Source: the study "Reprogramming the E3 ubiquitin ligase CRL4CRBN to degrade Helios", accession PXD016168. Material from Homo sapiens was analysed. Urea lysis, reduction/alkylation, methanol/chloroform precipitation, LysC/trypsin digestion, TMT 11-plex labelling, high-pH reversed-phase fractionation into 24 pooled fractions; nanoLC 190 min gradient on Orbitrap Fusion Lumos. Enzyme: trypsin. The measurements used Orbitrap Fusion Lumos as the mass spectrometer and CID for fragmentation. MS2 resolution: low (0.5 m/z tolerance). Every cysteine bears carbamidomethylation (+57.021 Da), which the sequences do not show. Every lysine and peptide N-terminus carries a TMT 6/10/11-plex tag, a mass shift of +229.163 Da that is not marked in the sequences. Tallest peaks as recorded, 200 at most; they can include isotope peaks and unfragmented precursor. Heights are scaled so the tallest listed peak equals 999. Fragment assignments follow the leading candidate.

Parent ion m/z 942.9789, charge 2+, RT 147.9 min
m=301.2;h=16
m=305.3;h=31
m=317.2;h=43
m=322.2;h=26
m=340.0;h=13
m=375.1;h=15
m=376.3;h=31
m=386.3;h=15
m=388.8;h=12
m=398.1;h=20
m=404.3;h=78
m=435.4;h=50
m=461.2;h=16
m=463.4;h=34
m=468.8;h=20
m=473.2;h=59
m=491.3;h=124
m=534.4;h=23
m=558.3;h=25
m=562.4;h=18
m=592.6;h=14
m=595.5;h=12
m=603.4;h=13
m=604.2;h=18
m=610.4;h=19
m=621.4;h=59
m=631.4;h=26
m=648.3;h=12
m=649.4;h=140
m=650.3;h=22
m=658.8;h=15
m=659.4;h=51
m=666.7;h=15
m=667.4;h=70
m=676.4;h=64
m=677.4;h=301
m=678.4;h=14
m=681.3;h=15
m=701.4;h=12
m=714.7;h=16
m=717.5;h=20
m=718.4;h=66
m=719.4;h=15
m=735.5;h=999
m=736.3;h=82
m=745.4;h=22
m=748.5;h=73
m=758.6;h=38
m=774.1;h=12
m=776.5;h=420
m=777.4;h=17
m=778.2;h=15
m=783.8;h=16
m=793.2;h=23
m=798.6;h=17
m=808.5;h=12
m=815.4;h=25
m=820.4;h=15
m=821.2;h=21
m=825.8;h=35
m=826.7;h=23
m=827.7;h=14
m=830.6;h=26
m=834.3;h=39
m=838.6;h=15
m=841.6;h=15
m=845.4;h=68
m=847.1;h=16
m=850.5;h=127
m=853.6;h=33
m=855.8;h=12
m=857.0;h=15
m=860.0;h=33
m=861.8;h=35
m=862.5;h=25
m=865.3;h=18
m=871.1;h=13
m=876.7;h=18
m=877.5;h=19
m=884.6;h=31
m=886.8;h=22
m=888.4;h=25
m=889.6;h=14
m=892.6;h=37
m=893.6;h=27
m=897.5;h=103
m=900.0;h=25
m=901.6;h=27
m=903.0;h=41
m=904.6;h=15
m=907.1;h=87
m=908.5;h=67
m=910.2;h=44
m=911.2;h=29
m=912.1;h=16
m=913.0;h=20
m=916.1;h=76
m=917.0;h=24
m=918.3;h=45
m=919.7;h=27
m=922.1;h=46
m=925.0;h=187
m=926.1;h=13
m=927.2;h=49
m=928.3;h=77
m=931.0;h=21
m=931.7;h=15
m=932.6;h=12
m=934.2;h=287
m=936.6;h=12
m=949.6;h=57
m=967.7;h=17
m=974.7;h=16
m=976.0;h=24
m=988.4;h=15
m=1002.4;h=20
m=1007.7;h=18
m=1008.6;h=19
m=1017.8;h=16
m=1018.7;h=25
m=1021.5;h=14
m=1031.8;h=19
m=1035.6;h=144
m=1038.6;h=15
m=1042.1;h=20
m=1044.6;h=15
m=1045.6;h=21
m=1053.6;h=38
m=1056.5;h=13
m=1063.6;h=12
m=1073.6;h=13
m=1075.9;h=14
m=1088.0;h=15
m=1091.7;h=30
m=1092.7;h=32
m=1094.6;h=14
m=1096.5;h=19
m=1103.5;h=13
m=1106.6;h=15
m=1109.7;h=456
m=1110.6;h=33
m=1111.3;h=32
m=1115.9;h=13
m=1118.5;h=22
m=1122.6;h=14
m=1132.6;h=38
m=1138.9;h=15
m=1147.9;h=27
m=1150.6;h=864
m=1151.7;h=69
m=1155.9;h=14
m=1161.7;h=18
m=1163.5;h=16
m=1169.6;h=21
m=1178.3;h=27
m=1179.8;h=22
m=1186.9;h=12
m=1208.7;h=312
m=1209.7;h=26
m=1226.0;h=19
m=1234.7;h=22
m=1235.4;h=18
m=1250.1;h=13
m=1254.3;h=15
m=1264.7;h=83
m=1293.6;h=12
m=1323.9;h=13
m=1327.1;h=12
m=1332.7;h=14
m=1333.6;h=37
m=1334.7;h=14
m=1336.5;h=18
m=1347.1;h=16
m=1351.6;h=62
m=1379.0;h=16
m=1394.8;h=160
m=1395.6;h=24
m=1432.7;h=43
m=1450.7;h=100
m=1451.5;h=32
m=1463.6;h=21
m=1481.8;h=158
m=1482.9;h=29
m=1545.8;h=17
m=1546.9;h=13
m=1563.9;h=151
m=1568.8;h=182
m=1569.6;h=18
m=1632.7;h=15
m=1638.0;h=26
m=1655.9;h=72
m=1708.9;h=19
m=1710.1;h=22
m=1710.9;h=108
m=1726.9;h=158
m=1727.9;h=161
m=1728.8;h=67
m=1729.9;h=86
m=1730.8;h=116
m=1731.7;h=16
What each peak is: 322.2 [y2 +FR], 435.4 [y3 +I], 534.4 [y4 +V], 621.4 [y5 +S], 735.5 [y6 +N], 850.5 [y7 +D], 949.6 [y8 +V], 1109.7 [y9 +C], 1208.7 [y10 +V], 1394.8 [y11 +W], 1481.8 [y12 +S], 1568.8 [y13 +S], 317.2 [b1 +S], 404.3 [b2 +S], 491.3 [b3 +S], 677.4 [b4 +W], 776.5 [b5 +V], 1035.6 [b7 +CV], 1150.6 [b8 +D], 1264.7 [b9 +N], 1351.6 [b10 +S], 1450.7 [b11 +V], 1563.9 [b12 +I], 1710.9 [b13 +F], 305.3 [y2-NH3], 718.4 [y6-NH3], 1091.7 [y9-H2O], 659.4 [b4-H2O], 758.6 [b5-H2O], 1132.6 [b8-H2O], 1333.6 [b10-H2O], 1432.7 [b11-H2O], 376.3 [a2], 463.4 [a3], 649.4 [a4], 748.5 [a5], 908.5 [a6], 934.2 [parent-H2O²⁺], 678.4 [b4 isotope], 719.4 [y6-NH3 isotope], 777.4 [b5 isotope], 1110.6 [y9 isotope], 1151.7 [b8 isotope], 1209.7 [y10 isotope], 1395.6 [y11 isotope], 1451.5 [b11 isotope], 1482.9 [y12 isotope]
Likeliest peptide: SSSWVCVDNSVIFR [0.99]
Modifications: only the fixed ones | Monoisotopic mass: 1883.9403 Da | Precursor error: +1.6 ppm | Bonds covered: 13 of 13 | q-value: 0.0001 | From protein: Tectonic-3 (TCTN3, Q6NUS6) | Species: Homo sapiens